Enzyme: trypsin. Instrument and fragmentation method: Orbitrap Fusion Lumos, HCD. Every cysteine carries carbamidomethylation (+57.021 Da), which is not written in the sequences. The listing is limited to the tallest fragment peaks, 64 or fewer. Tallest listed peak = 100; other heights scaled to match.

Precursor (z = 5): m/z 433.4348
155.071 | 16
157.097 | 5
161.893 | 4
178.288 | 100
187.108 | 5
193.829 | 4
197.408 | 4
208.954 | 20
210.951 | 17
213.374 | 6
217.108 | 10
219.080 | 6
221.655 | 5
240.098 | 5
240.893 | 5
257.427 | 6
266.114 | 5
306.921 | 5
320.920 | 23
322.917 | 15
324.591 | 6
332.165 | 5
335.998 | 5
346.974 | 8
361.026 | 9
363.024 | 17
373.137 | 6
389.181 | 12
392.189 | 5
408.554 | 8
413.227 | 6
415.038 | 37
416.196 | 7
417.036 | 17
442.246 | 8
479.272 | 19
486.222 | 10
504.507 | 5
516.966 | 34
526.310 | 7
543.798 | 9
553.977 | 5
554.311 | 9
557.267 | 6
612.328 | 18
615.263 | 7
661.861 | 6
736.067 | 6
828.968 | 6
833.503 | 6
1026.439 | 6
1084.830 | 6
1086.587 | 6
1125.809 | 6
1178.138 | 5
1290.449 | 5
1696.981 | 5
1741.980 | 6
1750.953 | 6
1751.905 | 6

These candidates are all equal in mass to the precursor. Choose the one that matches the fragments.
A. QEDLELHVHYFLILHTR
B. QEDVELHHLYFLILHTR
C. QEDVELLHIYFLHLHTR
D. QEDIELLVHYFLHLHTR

D fits best. Per candidate, the matched b and y ions number 7 for A, 3 for B, 5 for C and 12 for D.

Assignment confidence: 0.99
Ions assigned: 240.098 (b2-H2O+); 373.137 (b3+); 408.554 (y9+++); 413.227 (y3+); 479.272 (y11+++); 486.222 (b4+); 516.966 (y12+++); 526.310 (y4+); 543.798 (y8++); 612.328 (y9++); 615.263 (b5+); 661.861 (y10++); 1086.587 (y8+)